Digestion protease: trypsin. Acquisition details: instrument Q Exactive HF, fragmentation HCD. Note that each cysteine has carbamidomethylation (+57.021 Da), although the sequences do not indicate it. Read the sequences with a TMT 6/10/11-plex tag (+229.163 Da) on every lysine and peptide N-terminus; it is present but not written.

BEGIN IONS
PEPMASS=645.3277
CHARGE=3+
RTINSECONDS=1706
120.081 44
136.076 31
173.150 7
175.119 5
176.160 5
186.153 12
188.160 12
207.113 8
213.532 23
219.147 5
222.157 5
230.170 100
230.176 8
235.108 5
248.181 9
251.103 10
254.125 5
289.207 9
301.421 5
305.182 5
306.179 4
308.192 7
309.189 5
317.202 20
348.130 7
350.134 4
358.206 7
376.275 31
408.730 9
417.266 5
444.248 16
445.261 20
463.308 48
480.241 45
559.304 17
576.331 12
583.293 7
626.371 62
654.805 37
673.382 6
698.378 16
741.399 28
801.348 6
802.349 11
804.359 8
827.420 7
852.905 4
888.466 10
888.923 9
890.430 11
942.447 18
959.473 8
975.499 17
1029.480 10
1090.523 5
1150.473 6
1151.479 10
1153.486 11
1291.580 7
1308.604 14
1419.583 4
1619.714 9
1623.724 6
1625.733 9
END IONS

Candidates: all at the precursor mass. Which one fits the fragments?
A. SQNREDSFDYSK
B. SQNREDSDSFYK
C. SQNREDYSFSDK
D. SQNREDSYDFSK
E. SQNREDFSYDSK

A
The counts of b and y ions that match are 15 for A, 10 for B, 9 for C, 11 for D and 11 for E.

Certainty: 0.99
Peak annotations:
230.170 → intact tag
626.371 → y3+
463.308 → y2+
480.241 → b6++
120.081 → immonium F
654.805 → b9++
376.275 → y1+
136.076 → immonium Y
741.399 → y4+
317.202 → b1+
445.261 → b2+
942.447 → b6-NH3+
975.499 → y6+
559.304 → b3+
698.378 → b4-NH3+
1308.604 → b9+
888.466 → y5+
1029.480 → b7-NH3+
251.103 → int. YS
289.207 → a1+
207.113 → int. SF-CO
959.473 → b6+
358.206 → b4++
1291.580 → b9-NH3+
827.420 → b5-NH3+
417.266 → a2+
1090.523 → y7+
235.108 → int. SF
350.134 → int. DSF